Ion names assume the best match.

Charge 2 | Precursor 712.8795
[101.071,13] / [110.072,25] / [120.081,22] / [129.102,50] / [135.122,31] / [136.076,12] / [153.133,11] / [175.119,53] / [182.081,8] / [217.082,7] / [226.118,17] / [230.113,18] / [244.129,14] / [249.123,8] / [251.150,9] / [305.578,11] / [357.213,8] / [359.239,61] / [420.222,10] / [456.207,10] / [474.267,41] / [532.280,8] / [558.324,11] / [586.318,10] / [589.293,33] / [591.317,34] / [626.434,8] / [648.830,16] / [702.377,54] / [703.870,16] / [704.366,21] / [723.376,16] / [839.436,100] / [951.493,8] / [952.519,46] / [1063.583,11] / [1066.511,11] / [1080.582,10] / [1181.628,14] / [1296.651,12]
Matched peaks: y1 +R = 175.119, y3 +AL = 359.239, y4 +D = 474.267, y5 +D = 589.293, y6 +L = 702.377, y7 +H = 839.436, y7^2+ = 420.222, y8 +L = 952.519, y9 +Q = 1080.582, y10 +T = 1181.628, y10^2+ = 591.317, y11 +D = 1296.651, y11^2+ = 648.830, b2 +KD = 244.129, b5 +TQL = 586.318, b6 +H = 723.376, b8 +LD = 951.493, b9 +D = 1066.511, y9-17^2+ = 532.280, b2-18 = 226.118, b4-17 = 456.207, a5 = 558.324, parent-18^2+ = 703.870, parent-17^2+ = 704.366, int(DT) = 217.082, int(TQ) = 230.113, int(LH) = 251.150, immonium Q = 101.071, immonium H = 110.072
Hits: {"KDTQLHLDDALR": "almost certain"}
Modified residues: none
Chemical formula: C60H101N19O21
Monoisotopic mass: 1423.7419 Da
Intensity explained: 80%
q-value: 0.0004
Order not shown by the fragments: A10-L11

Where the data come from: The sample comes from Mus musculus. The sample: treatment: pulsed SILAC heavy lysine diet. The sample was digested using trypsin. Dissociation method: HCD.